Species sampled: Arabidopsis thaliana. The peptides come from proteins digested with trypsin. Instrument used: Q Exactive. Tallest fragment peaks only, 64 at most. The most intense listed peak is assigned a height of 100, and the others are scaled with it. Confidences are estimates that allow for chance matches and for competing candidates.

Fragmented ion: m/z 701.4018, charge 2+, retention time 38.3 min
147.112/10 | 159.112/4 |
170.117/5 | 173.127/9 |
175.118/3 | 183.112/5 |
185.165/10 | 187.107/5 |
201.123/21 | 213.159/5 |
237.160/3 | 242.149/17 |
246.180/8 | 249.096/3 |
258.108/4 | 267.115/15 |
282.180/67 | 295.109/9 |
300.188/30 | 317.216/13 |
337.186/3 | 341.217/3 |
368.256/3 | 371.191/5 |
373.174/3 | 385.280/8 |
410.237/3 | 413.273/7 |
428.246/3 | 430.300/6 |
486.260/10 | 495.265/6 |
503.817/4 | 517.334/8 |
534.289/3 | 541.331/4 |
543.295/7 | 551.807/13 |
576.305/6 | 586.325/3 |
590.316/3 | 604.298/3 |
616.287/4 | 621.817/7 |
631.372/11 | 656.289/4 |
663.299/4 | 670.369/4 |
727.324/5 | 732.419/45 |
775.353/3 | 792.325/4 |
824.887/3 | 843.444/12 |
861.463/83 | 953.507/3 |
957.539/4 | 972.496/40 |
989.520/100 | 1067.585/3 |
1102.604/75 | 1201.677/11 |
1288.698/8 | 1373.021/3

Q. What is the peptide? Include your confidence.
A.
1. LSVLQETNSLAVK	99%

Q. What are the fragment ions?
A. 989.520 -> y9, 861.463 -> y8, 1102.604 -> y10, 282.180 -> b3-H2O, 732.419 -> y7, 972.496 -> b9, 300.188 -> b3, 201.123 -> b2, 242.149 -> int LQ, 551.807 -> y10²⁺, 317.216 -> y3, 843.444 -> y8-H2O, 631.372 -> y6, 1201.677 -> y11, 486.260 -> y9-H2O²⁺, 185.165 -> int VL-CO, 147.112 -> y1, 173.127 -> a2, 246.180 -> y2, 385.280 -> a4, 517.334 -> y5, 1288.698 -> y12, 543.295 -> y10-NH3²⁺, 413.273 -> b4, 495.265 -> y9²⁺, 430.300 -> y4, 187.107 -> int SV, 371.191 -> int LQE, 183.112 -> b2-H2O, 213.159 -> int VL, 258.108 -> int QE, 541.331 -> b5, 159.112 -> int SV-CO, 670.369 -> b6, 428.246 -> int SVLQ, 341.217 -> int VLQ

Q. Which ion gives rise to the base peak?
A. For m/z 989.520, the assignment is y9: the last 9 residues (QETNSLAVK), charge 1+.

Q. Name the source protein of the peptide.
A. Ubiquitin carboxyl-terminal hydrolase 8 (UBP8, Q9C585), residues 147 to 159; it is shared, with other genes numbering 3.

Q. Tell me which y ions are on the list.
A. y1, y2, y3, y4, y5, y6, y7, y8, y9, y10, y11 and y12.

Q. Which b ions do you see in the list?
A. b2, b3, b4, b5, b6 and b9.